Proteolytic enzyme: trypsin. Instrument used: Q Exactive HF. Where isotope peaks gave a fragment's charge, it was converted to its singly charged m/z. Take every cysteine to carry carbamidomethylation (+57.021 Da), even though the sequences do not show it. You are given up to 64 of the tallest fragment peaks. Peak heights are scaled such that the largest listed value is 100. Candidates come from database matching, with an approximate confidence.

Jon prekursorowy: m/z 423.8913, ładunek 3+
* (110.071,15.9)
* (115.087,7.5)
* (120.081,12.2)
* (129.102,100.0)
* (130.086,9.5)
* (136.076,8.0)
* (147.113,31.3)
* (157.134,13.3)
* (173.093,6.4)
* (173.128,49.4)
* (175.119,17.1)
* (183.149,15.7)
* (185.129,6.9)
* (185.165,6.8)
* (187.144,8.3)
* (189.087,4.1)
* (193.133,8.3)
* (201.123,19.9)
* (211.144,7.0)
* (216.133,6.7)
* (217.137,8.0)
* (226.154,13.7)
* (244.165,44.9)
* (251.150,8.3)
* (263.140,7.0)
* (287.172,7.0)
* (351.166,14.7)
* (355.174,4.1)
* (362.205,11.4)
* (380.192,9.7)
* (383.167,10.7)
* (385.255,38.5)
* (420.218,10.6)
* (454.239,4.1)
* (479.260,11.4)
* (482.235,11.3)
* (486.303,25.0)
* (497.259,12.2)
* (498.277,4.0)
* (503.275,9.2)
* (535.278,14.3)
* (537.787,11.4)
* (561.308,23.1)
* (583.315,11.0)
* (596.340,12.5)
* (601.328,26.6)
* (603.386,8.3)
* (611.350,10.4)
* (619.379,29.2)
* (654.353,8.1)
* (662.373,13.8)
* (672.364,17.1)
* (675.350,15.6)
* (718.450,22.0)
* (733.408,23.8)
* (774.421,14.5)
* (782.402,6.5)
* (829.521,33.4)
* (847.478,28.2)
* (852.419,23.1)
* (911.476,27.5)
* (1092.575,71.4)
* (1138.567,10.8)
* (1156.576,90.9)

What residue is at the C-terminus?
Lysine, symbol K.

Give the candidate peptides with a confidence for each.
ISGTHVNPLGM(ox)K [firm]

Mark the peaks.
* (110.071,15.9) imm(H)
* (115.087,7.5) ?
* (120.081,12.2) ?
* (129.102,100.0) y1-H2O
* (130.086,9.5) y1-NH3
* (136.076,8.0) ?
* (147.113,31.3) y1
* (157.134,13.3) ?
* (173.093,6.4) ?
* (173.128,49.4) a2
* (175.119,17.1) ?
* (183.149,15.7) ?
* (185.129,6.9) ?
* (185.165,6.8) ?
* (187.144,8.3) ?
* (189.087,4.1) ?
* (193.133,8.3) ?
* (201.123,19.9) b2
* (211.144,7.0) ?
* (216.133,6.7) ?
* (217.137,8.0) ?
* (226.154,13.7) ?
* (244.165,44.9) ?
* (251.150,8.3) ?
* (263.140,7.0) ?
* (287.172,7.0) y3-CH4SO
* (351.166,14.7) y3
* (355.174,4.1) ?
* (362.205,11.4) ?
* (380.192,9.7) ?
* (383.167,10.7) int SGTH
* (385.255,38.5) ?
* (420.218,10.6) ?
* (454.239,4.1) ?
* (479.260,11.4) ?
* (482.235,11.3) ?
* (486.303,25.0) ?
* (497.259,12.2) ?
* (498.277,4.0) ?
* (503.275,9.2) y10-CH4SO(2+)
* (535.278,14.3) y10(2+)
* (537.787,11.4) ?
* (561.308,23.1) y5
* (583.315,11.0) ?
* (596.340,12.5) ?
* (601.328,26.6) ?
* (603.386,8.3) ?
* (611.350,10.4) y6-CH4SO
* (619.379,29.2) ?
* (654.353,8.1) ?
* (662.373,13.8) ?
* (672.364,17.1) ?
* (675.350,15.6) y6
* (718.450,22.0) ?
* (733.408,23.8) ?
* (774.421,14.5) y7
* (782.402,6.5) ?
* (829.521,33.4) ?
* (847.478,28.2) y8-CH4SO
* (852.419,23.1) ?
* (911.476,27.5) y8
* (1092.575,71.4) y11-CH4SO
* (1138.567,10.8) y11-H2O
* (1156.576,90.9) y11

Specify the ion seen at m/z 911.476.
The signal at m/z 911.476 corresponds to y8, namely the last 8 residues (HVNPLGMK), charge 1+.